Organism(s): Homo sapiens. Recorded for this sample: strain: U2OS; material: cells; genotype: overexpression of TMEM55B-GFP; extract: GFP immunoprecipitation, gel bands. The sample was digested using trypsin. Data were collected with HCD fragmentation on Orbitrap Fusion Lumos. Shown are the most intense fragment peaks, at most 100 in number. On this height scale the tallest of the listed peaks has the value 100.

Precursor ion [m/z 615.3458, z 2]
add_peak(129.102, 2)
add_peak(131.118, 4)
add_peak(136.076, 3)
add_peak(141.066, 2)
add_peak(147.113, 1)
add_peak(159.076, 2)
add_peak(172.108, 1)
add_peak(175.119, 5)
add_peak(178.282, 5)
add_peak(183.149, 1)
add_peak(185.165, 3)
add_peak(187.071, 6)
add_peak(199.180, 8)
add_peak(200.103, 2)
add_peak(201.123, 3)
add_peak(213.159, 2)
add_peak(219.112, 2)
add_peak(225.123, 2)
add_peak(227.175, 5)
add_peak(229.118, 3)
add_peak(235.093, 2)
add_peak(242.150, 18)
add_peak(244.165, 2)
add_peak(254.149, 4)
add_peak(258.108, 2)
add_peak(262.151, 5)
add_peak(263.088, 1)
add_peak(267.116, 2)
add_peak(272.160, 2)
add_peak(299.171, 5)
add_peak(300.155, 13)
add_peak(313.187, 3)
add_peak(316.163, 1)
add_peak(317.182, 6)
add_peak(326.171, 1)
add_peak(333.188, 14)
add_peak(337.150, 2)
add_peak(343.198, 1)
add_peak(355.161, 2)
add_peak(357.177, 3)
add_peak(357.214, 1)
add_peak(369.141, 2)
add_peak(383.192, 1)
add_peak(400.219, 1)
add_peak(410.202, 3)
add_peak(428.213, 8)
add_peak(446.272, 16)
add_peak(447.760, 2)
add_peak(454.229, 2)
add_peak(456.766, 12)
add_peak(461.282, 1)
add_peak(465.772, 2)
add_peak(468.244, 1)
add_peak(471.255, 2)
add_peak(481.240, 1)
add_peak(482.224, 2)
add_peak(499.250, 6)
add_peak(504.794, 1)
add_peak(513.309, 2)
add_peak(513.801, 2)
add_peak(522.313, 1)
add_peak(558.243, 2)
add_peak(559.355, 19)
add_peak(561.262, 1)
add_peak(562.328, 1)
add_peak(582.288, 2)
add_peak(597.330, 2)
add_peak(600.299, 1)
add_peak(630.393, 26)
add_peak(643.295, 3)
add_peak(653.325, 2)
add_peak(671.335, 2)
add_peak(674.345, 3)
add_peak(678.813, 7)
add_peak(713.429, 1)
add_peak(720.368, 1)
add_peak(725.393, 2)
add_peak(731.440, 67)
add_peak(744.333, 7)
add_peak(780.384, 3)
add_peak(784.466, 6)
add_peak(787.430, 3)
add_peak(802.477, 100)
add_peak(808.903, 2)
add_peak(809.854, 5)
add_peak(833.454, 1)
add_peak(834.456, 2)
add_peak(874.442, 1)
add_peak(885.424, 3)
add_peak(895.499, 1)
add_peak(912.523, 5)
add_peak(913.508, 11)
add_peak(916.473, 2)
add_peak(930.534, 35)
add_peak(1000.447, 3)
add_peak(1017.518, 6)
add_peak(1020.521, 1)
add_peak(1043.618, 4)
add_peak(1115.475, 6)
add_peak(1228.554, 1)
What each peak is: 175.119 = y1; 262.151 = y2; 333.188 = y3; 446.272 = y4; 559.355 = y5; 630.393 = y6; 731.440 = y7; 802.477 = y8; 930.534 = y9; 465.772 = y9^2+; 1043.618 = y10; 522.313 = y10^2+; 187.071 = b2; 300.155 = b3; 428.213 = b4; 499.250 = b5; 600.299 = b6; 671.335 = b7; 316.163 = y3-NH3; 713.429 = y7-H2O; 784.466 = y8-H2O; 912.523 = y9-H2O; 913.508 = y9-NH3; 456.766 = y9-H2O^2+; 513.309 = y10-H2O^2+; 513.801 = y10-NH3^2+; 410.202 = b4-H2O; 481.240 = b5-H2O; 482.224 = b5-NH3; 582.288 = b6-H2O; 653.325 = b7-H2O; 159.076 = a2; 272.160 = a3; 400.219 = a4; 471.255 = a5; 172.108 = QA-CO internal; 199.180 = LL-CO internal; 200.103 = QA internal; 201.123 = DL-CO internal; 227.175 = LL internal; 229.118 = DL internal; 242.150 = LQ internal; 313.187 = LQA internal; 357.177 = DLQ internal; 357.214 = ATAL internal
Assignment: ADLQATALLASR
P(correct): 99%
Runners-up: none found
PTMs: none
Chemical formula: C52H92N16O18
Mass error: -0.4 ppm
Bond coverage: 10 of 11
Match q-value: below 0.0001
Protein: Piezo-type mechanosensitive ion channel component 1 (PIEZO1, Q92508)
Protein positions: 1312-1323
Organism: Homo sapiens
Measured neutral mass: 1228.677 Da